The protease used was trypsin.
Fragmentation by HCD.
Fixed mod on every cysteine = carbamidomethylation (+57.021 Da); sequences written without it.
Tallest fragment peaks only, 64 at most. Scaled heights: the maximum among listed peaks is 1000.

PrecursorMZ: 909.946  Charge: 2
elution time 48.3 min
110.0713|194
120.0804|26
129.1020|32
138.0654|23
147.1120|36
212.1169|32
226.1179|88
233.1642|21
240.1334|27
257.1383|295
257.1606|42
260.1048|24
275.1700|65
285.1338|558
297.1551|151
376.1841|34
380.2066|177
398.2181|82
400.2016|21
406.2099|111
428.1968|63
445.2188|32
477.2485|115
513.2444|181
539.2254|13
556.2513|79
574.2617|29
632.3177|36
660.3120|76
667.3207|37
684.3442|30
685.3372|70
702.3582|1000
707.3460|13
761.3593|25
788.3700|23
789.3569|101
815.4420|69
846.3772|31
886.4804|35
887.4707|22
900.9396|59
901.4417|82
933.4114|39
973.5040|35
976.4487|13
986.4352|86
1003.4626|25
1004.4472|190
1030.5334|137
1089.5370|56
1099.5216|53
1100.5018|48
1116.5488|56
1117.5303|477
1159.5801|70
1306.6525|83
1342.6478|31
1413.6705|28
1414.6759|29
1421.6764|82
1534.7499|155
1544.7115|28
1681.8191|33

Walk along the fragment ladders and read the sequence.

Neutral mass 1817.877 Da (precursor m/z 909.946, 2+).

From the C-terminus, the y series, with water plus one proton (19.018) as its origin:
y1 147.1120: +128.0942 = K
y2 275.1700: +128.0580 = Q
y3 406.2099: +131.0399 = M
y4 477.2485: +71.0386 = A
y6 702.3582: +225.1097 = a mass that would fit P + Q
y7 815.4420: +113.0838 = L/I
y8 886.4804: +71.0384 = A
y9 973.5040: +87.0236 = S
y10 1030.5334: +57.0294 = G
y11 1159.5801: +129.0467 = perhaps E
y12 1306.6525: +147.0724 = F
y13 1421.6764: +115.0239 = D
y14 1534.7499: +113.0735 = L/I
y15 1681.8191: +147.0692 = F
From the final y ion to the full peptide (MH+): 137.07 = H

b ladder, read from the N-terminal end, beginning with a proton (1.007):
b2 285.1338: +284.1265 = a mass that would fit F + H
b3 398.2181: +113.0843 = L/I
b4 513.2444: +115.0263 = D
b5 660.3120: +147.0676 = F
b6 789.3569: +129.0449 = perhaps E
b7 846.3772: +57.0203 = G
b8 933.4114: +87.0342 = S
b9 1004.4472: +71.0358 = A
b10 1117.5303: +113.0831 = L/I
b12 1342.6478: +225.1175 = a mass that would fit P + Q
b13 1413.6705: +71.0227 = A
b14 1544.7115: +131.0410 = M
MH+ - H2O - last b ion: 256.16 = a mass that would fit K + Q

Reading, N- to C-terminus: HFLDF{129.0449}GSAL{225.1175}AMQK (unresolved stretches are given as masses). I and L are not distinguished.

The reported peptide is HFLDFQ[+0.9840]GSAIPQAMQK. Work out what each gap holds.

The gap of 129.0449 is Q[+0.9840], calculated 129.043.
The gap of 225.1175 is PQ, calculated 225.111.
Calculated mass 1817.877 Da; observed 1817.877 Da.

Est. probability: 0.99
Peak identities:
m/z 110.0713: immonium H
m/z 120.0804: immonium F
m/z 129.1020: y1-H2O
m/z 147.1120: y1
m/z 226.1179: PQ internal
m/z 257.1383: a2
m/z 257.1606: y2-H2O
m/z 260.1048: MQ internal
m/z 275.1700: y2
m/z 285.1338: b2
m/z 297.1551: PQA internal
m/z 376.1841: FLD internal
m/z 380.2066: b3-H2O
m/z 398.2181: b3
m/z 406.2099: y3
m/z 428.1968: PQAM internal
m/z 477.2485: y4
m/z 513.2444: b4
m/z 556.2513: PQAMQ internal
m/z 632.3177: a5
m/z 660.3120: b5
m/z 685.3372: y6-NH3
m/z 702.3582: y6
m/z 707.3460: b13 2+
m/z 761.3593: a6
m/z 789.3569: b6
m/z 815.4420: y7
m/z 846.3772: b7
m/z 886.4804: y8
m/z 900.9396: parent-H2O 2+
m/z 901.4417: parent-NH3 2+
m/z 933.4114: b8
m/z 973.5040: y9
m/z 976.4487: a9
m/z 986.4352: b9-H2O
m/z 1004.4472: b9
m/z 1030.5334: y10
m/z 1089.5370: a10
m/z 1099.5216: b10-H2O
m/z 1100.5018: b10-NH3
m/z 1117.5303: b10
m/z 1159.5801: y11
m/z 1306.6525: y12
m/z 1342.6478: b12
m/z 1413.6705: b13
m/z 1414.6759: b13 iso1
m/z 1421.6764: y13
m/z 1534.7499: y14
m/z 1544.7115: b14
m/z 1681.8191: y15